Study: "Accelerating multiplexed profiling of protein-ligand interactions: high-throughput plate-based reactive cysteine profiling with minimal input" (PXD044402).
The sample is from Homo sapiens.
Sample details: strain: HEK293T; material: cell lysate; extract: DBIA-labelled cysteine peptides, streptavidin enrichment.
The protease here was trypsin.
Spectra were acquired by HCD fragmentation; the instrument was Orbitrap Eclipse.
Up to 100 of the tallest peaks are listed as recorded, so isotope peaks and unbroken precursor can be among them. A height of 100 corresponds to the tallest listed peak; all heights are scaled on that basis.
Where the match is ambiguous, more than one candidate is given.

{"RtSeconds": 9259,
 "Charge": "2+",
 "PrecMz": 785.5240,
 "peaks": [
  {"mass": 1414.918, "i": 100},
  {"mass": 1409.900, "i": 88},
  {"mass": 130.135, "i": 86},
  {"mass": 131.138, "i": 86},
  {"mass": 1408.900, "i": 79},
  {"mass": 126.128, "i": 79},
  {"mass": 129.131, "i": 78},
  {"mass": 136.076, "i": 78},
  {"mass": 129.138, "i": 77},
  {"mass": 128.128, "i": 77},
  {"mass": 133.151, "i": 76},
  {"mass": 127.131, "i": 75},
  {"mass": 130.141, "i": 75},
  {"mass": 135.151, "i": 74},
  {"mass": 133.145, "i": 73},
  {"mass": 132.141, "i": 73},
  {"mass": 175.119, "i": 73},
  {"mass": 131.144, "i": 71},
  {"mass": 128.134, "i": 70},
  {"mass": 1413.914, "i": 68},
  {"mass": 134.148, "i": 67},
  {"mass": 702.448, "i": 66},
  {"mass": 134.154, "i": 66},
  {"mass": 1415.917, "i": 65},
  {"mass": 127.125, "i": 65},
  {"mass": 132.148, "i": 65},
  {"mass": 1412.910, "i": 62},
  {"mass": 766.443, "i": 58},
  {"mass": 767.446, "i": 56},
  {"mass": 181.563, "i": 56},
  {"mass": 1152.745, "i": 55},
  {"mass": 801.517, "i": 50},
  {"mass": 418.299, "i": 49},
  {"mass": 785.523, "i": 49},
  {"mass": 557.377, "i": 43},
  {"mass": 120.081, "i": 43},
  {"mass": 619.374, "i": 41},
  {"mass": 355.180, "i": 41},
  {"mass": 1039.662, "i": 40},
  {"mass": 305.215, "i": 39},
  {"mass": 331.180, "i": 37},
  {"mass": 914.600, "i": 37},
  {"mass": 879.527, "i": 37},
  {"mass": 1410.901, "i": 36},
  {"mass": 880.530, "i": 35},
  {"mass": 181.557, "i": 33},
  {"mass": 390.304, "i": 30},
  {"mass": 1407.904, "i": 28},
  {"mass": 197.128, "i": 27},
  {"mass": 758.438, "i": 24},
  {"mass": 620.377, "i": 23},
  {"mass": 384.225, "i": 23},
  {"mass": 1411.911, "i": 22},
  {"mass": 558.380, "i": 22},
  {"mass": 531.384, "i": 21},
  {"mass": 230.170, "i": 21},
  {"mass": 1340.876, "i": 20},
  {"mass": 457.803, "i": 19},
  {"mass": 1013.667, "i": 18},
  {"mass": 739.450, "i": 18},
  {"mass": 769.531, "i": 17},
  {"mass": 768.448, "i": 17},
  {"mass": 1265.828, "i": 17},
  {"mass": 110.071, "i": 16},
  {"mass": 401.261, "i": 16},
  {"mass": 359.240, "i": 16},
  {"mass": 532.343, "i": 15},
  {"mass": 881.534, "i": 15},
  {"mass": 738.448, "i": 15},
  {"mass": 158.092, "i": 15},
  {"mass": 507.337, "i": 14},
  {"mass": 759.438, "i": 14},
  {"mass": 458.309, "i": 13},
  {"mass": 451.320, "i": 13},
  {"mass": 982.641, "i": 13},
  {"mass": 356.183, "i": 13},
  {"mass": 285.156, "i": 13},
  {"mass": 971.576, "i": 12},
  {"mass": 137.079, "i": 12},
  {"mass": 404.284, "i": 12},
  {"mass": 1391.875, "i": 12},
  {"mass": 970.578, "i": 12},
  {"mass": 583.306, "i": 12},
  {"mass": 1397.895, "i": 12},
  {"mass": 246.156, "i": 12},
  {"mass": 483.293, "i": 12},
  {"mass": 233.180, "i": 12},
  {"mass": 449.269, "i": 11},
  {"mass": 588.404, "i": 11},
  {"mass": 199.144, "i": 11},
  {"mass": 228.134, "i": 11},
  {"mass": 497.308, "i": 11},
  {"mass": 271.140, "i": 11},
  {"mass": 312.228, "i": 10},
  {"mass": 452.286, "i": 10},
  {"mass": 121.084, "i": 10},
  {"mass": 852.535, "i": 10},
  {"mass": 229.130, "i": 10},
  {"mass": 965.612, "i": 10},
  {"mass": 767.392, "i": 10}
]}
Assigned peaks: 175.119: y1 +R, 246.156: y2 +A, 359.240: y3 +L, 557.377: y5 +VV, 769.531: y7 +LV, 982.641: y9 +NV, 1039.662: y10 +G, 1152.745: y11 +L, 418.299: b1 +(+304.21)-L, 531.384: b2 +L, 588.404: b3 +G, 702.448: b4 +N, 801.517: b5 +V, 914.600: b6 +L, 1013.667: b7 +V, 158.092: y1-NH3, 229.130: y2-NH3, 965.612: y9-NH3, 390.304: a1, 785.523: prec(2+), 271.140: internal-GNV, 285.156: internal-LGN, 312.228: internal-VLV, 384.225: internal-LGNV, 305.215: whole tag, 126.128: reporter, 127.125: reporter, 127.131: reporter, 128.128: reporter, 128.134: reporter, 129.131: reporter, 129.138: reporter, 130.135: reporter, 130.141: reporter, 131.138: reporter, 131.144: reporter, 132.141: reporter, 132.148: reporter, 133.145: reporter, 133.151: reporter, 134.148: reporter, 134.154: reporter, 135.151: reporter, 558.380: y5 iso1
Assignment: (+304.21)-LLGNVLVVVLAR
Posterior probability: 99%
Runners-up: n/a
Mods: a TMTpro tag on the N-terminus
Calculated monoisotopic mass: 1569.0302 Da
Precursor mass error: +2.0 ppm
Bond coverage: 10 of 11
Observed mass: 1569.033 Da
Stretches of unproven order: none